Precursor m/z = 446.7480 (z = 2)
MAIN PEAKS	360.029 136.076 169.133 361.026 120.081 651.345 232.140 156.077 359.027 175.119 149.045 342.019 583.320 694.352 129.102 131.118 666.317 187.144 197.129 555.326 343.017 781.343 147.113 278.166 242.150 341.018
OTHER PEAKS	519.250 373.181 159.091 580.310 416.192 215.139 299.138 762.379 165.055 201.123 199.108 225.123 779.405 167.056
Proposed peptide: LQALYER
Estimated confidence: near certain
Chemical formula: C40H65N11O12; Error: +0.0 ppm; Bonds covered: 4 of 6; Protein: L-2-hydroxyglutarate dehydrogenase, mitochondrial (L2hgdh, Q91YP0); Position in protein: 150-156; Species: Mus musculus; Neutral mass: 891.481 Da
Assigned peaks:
136.076  imm(Y)
175.119  y1
225.123  b2-17
242.150  b2
580.310  y4
651.345  y5
762.379  y6-17
779.405  y6

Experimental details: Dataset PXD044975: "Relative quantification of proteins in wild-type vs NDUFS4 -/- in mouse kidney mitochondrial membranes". The specimen is from Mus musculus. Kidney mitochondrial membranes (20 µg) digested with trypsin in 0.5% deoxycholate for 48 h; deoxycholate removed by ethyl acetate extraction; nano C18 reverse-phase LC, 84 min gradient; Q Exactive Plus, HCD top-10 DDA, label-free. Experimental condition: material: kidney mitochondrial membranes; genotype: wild type; health: healthy; time: age 4-5 weeks. The proteins were cleaved with trypsin. Spectra were acquired by HCD fragmentation.